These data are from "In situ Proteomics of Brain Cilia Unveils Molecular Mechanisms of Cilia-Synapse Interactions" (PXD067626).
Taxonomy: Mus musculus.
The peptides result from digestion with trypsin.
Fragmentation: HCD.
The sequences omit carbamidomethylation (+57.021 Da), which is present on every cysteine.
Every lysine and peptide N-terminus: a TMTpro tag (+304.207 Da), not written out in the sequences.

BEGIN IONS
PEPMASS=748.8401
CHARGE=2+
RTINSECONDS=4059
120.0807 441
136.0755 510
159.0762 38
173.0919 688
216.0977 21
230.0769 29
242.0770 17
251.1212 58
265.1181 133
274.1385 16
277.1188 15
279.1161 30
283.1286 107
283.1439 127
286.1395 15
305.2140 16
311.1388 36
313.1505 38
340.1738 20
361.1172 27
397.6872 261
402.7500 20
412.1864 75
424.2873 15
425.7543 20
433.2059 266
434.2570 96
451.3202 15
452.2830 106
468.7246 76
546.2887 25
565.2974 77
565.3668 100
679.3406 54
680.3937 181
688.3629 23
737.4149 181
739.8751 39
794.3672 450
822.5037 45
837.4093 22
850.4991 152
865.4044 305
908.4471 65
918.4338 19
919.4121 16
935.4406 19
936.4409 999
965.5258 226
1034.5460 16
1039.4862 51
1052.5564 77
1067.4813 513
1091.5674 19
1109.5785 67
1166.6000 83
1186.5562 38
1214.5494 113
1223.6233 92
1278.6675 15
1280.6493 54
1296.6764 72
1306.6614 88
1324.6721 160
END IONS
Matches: {"EMNDAAMFYT": "firm, 99%"}
Modified residues: only the fixed ones
Calculated monoisotopic mass: 1495.6648 Da
Precursor mass error: +0.6 ppm
Explained intensity: 57%
Bonds covered: 8 of 9
From protein: Adenylyl cyclase-associated protein 1 (Cap1, P40124)
Location: 155-164
Organism: Mus musculus
Peptide ends: one end was not made by the enzyme
Ions assigned: 120.0807 immonium F, 136.0755 immonium Y, 230.0769 internal ND, 251.1212 internal MF-CO, 265.1181 y2-H2O+, 279.1161 internal MF, 283.1286 y2+, 283.1439 internal FY-CO, 305.2140 whole tag, 311.1388 internal FY, 361.1172 internal MND, 412.1864 y3-H2O+, 434.2570 b1+, 565.2974 b2+, 679.3406 b3+, 794.3672 b4+, 837.4093 a5+, 865.4044 b5+, 908.4471 a6+, 918.4338 b6-H2O+, 919.4121 b6-NH3+, 936.4409 b6+, 1039.4862 a7+, 1067.4813 b7+, 1186.5562 a8+, 1214.5494 b8+